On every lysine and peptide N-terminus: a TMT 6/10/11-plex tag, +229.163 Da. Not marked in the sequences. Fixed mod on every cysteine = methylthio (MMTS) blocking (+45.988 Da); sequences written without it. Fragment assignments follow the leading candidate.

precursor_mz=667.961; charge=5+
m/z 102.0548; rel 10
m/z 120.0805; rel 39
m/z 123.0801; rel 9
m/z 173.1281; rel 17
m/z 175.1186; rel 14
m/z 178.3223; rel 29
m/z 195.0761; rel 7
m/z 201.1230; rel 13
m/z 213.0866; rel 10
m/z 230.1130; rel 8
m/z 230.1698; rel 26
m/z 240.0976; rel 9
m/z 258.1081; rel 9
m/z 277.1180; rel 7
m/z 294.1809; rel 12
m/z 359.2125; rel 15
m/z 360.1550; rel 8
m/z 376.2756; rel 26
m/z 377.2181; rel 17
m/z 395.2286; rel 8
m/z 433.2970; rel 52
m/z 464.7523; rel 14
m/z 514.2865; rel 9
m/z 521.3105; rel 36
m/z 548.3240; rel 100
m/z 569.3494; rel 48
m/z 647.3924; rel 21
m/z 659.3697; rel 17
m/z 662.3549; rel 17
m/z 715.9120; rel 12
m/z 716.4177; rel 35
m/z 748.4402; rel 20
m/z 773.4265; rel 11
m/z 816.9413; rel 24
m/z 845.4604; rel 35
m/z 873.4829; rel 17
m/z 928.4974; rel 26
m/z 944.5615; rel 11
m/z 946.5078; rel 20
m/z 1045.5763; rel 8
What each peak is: y1 at 376.2756, y2 at 433.2970, y3 at 548.3240, y4 at 647.3924, y5 at 748.4402, y7 at 944.5615, y8++ at 521.3105, b1 at 359.2125, b3 at 569.3494, b4 at 716.4177, b5 at 845.4604, b6 at 946.5078, b7 at 1045.5763, b6-H2O at 928.4974, int TV-CO at 173.1281, int TV at 201.1230, int FE at 277.1180, int PPV at 294.1809, int PPVT at 395.2286, immonium E at 102.0548, immonium F at 120.0805, tag ion at 230.1698
Top candidate: EPLFETVTSLDSFGNLEVSPPVTVN[Deamidated]GK (99%)
Theoretical neutral mass: 3334.7590 Da
Share of listed intensity explained: 71%
Cleavages seen: 13 of 26
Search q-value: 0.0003
Species: Mus musculus

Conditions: The sample derives from Mus musculus. Experimental condition: strain: C57BL/6J; material: quadriceps muscle; extract: TiO2 phosphopeptide enrichment (acetyl-lysine flow-through); sex: male; mixed groups: young, aged, aged + Corylin, pooled reference. Digested with trypsin. Instrument used: Orbitrap Fusion Lumos.